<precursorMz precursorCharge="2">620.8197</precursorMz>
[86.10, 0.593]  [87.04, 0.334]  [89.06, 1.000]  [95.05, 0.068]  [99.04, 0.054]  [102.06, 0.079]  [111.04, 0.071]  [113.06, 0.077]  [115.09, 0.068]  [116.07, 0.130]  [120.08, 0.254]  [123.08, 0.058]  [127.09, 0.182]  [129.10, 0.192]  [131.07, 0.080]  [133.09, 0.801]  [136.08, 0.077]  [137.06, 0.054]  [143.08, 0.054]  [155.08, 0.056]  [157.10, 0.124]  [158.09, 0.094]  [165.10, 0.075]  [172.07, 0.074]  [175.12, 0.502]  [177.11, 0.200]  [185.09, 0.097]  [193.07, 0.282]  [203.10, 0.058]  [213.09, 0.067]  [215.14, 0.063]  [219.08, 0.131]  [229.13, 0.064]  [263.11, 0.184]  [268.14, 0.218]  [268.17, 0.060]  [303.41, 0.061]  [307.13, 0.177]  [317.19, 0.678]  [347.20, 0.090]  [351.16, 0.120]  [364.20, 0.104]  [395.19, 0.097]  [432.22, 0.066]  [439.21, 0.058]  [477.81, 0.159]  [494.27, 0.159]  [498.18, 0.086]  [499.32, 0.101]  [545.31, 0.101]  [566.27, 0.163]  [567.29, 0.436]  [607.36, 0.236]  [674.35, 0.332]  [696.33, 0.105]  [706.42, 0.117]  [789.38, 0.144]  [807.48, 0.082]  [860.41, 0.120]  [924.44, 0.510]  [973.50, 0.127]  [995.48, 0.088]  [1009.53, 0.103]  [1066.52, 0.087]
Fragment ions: [(86.10, "immonium L/I"), (102.06, "immonium E"), (158.09, "y1-NH3"), (175.12, "y1"), (229.13, "y2-NH3"), (268.14, "b2"), (317.19, "y3"), (364.20, "b3-NH3"), (395.19, "y7++"), (432.22, "y4"), (545.31, "y5"), (567.29, "b5"), (674.35, "y6"), (696.33, "b6"), (789.38, "y7"), (860.41, "y8"), (924.44, "b8"), (973.50, "y9"), (995.48, "b9"), (1066.52, "b10")]
Best match: (pyro)-QRLADELDAAR [99%]
Modifications: cyclisation to pyroglutamate on the N-terminus | Calculated monoisotopic mass: 1239.6208 Da | Precursor mass error: +3.3 ppm | Matched intensity: 40% | Bonds covered: 9 of 10 | Protein match: Putative Outer membrane protein, OmpA/MotB family (NITINOP_3176, A0A0S4L0I5) | Position in protein: 66-76 | Precursor neutral mass: 1239.625 Da | Residues whose order the peaks leave open: Q1-R2

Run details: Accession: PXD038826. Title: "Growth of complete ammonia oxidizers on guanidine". Taxonomy: Candidatus Nitrospira inopinata. Cleavage enzyme: trypsin. The fragmentation method was HCD, and the measurements were made on Q Exactive HF.